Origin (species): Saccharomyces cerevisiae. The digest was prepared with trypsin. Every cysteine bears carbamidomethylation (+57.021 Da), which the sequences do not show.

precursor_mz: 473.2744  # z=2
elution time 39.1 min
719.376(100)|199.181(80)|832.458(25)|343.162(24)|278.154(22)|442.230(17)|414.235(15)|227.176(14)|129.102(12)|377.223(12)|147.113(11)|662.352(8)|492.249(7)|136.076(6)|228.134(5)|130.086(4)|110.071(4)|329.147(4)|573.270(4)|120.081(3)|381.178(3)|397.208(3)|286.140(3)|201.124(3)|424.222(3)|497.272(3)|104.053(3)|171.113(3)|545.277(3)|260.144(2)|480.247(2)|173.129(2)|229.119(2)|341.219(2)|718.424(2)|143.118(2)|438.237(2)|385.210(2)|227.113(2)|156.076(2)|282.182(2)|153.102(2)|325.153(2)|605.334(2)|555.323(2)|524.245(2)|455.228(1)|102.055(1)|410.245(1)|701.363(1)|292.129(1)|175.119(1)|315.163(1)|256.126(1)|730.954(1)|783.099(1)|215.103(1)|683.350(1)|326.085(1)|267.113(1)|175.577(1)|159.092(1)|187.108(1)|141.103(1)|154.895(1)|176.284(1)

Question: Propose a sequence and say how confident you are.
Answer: LLGGLDVMK
Match probability: 99%
Runners-up: none found

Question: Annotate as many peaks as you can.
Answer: y1 147.113, y2 278.154, y3 377.223, y4 492.249, y5 605.334, y6 662.352, y7 719.376, y8 832.458, b2 227.176, b4 341.219, y1-18 129.102, y1-17 130.086, y2-18 260.144, y7-18 701.363, a2 199.181, LG-28 internal 143.118, LG internal 171.113, DV-28 internal 187.108, LD-28 internal 201.124, DV internal 215.103, LGG internal 228.134, LD internal 229.119, GLD internal 286.140, GGLD internal 343.162, GLDV internal 385.210, imm(M) 104.053

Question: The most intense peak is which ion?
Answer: The peak at m/z 719.376 is the ion y7, which here means the last 7 residues (GGLDVMK), charge 1+.

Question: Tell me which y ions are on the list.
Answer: y1, y2, y3, y4, y5, y6, y7 and y8.

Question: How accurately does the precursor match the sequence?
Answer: The calculated m/z comes out at 473.2755, for an error of -2.4 ppm.